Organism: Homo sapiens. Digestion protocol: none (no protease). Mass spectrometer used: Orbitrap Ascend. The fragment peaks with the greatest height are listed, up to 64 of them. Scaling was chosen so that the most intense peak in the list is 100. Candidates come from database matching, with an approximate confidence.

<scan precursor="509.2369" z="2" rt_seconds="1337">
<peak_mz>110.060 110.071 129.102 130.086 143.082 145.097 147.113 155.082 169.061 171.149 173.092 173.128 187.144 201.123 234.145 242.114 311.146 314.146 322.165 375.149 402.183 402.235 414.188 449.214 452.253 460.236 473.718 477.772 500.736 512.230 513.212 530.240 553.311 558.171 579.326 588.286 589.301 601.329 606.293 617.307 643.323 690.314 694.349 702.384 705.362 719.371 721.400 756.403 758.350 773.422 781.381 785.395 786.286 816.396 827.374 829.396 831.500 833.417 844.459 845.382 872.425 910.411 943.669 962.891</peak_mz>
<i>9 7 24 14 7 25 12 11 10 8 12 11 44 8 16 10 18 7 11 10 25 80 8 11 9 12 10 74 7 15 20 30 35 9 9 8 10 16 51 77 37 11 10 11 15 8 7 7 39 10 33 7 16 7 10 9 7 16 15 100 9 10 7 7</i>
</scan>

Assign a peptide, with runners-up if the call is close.
ATSDIQM(ox)VH, 0.98

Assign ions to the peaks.
* 110.071 = imm. H
* 145.097 = a2
* 155.082 = b2-H2O
* 173.092 = b2
* 242.114 = b3-H2O
* 322.165 = y5 2+
* 375.149 = b4
* 402.183 = y3
* 414.188 = y7-H2O 2+
* 473.718 = y8 2+
* 512.230 = y4-H2O
* 513.212 = y4-NH3
* 530.240 = y4
* 579.326 = y5-CH4SO
* 643.323 = y5
* 694.349 = y6-CH4SO
* 758.350 = y6
* 781.381 = y7-CH4SO
* 827.374 = y7-H2O
* 845.382 = y7
Another precursor seems to contribute: VVM(ox)RDPASK/2 at m/z 509.77, with y1 147.113, y2 234.145, y4 402.235, b5 617.307, b7 785.395, b8 872.425